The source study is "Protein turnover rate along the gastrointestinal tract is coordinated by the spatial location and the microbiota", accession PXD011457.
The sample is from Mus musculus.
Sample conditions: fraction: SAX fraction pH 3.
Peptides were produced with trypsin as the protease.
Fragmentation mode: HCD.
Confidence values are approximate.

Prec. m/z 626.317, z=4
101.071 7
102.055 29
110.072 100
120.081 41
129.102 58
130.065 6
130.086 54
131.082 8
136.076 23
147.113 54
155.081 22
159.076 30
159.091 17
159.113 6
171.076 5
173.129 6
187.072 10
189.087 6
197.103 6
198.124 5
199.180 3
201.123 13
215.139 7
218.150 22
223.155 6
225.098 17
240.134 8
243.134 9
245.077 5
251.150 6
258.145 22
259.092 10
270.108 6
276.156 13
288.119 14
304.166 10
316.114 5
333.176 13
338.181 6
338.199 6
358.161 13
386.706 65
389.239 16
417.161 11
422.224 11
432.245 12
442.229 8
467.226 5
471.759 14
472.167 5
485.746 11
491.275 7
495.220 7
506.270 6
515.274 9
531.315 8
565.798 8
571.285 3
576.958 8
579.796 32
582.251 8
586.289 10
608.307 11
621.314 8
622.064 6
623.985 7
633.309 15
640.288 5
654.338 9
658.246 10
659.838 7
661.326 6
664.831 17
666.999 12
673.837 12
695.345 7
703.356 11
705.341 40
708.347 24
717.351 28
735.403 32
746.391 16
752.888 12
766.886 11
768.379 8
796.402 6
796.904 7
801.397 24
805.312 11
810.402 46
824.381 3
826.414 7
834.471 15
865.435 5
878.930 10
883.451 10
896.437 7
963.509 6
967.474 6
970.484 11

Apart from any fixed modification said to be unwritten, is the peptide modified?
No modification to report.

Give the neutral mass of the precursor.
The m/z less the proton mass (1.00728), all multiplied by 4, is 2501.239 Da.

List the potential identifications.
RSLRGSDAVSETSSVSHIEDLEK
Confidence: 99%

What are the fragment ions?
- 102.06: immonium E
- 110.07: immonium H
- 129.10: y1-H2O
- 130.09: y1-NH3
- 147.11: y1
- 159.08: int. DA-CO
- 171.08: int. TS-H2O
- 173.13: int. SL-CO
- 187.07: int. DA
- 189.09: int. TS
- 197.10: int. SH-CO
- 201.12: int. SL
- 215.14: int. IE-CO
- 223.16: int. HI-CO
- 225.10: int. SH
- 243.13: int. IE
- 245.08: int. ED
- 251.15: int. HI
- 258.15: y2-H2O
- 276.16: y2
- 338.18: int. SHI
- 358.16: int. IED
- 386.71: b7 2+
- 389.24: y3
- 422.22: b8 2+
- 442.23: y7 2+
- 467.23: int. SHIE
- 471.76: b9 2+
- 485.75: y8 2+
- 495.22: int. HIED
- 506.27: b10-H2O 2+
- 515.27: b10 2+
- 571.29: b11-NH3 2+
- 579.80: b11 2+
- 586.29: b17 3+
- 621.31: b12-H2O 2+
- 622.06: precursor-NH3 4+
- 623.99: b18 3+
- 633.31: y5
- 664.83: b13-H2O 2+
- 667.00: b19 3+
- 673.84: b13 2+
- 705.34: b20 3+
- 708.35: b14-H2O 2+
- 717.35: b14 2+
- 746.39: y6
- 766.89: b15 2+
- 801.40: b16-H2O 2+
- 810.40: b16 2+
- 826.41: b8-NH3
- 865.44: y7-H2O
- 878.93: b17 2+
- 883.45: y7
- 970.48: y8